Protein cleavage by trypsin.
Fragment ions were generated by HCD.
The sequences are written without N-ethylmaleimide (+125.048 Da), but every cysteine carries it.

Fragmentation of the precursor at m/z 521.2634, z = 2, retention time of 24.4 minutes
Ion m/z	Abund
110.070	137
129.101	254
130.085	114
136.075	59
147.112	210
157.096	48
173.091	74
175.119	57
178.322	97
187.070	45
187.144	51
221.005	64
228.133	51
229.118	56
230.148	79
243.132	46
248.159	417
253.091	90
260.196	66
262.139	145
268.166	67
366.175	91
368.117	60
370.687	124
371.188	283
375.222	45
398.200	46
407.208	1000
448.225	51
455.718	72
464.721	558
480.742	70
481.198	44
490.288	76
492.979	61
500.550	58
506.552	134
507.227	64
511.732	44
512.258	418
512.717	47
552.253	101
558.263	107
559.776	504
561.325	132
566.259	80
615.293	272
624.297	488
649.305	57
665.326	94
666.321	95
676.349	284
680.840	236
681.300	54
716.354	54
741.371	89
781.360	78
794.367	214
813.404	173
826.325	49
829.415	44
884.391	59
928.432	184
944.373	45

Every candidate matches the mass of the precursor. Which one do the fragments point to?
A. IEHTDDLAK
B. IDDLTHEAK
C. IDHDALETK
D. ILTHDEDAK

IDHDALETK, choice C. A count of matched b and y ions gives 4 for A, 6 for B, 14 for C and 3 for D.

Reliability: secure
Peaks accounted for: 147.112 = y1 | 248.159 = y2 | 490.288 = y4 | 561.325 = y5 | 676.349 = y6 | 813.404 = y7 | 407.208 = y7 2+ | 928.432 = y8 | 464.721 = y8 2+ | 229.118 = b2 | 366.175 = b3 | 481.198 = b4 | 665.326 = b6 | 794.367 = b7 | 129.101 = y1-H2O | 130.085 = y1-NH3 | 230.148 = y2-H2O | 398.200 = y7-H2O 2+ | 455.718 = y8-H2O 2+ | 512.258 = prec-H2O 2+ | 187.070 = int. DA | 243.132 = int. LE | 253.091 = int. DH | 368.117 = int. DHD | 110.070 = imm. H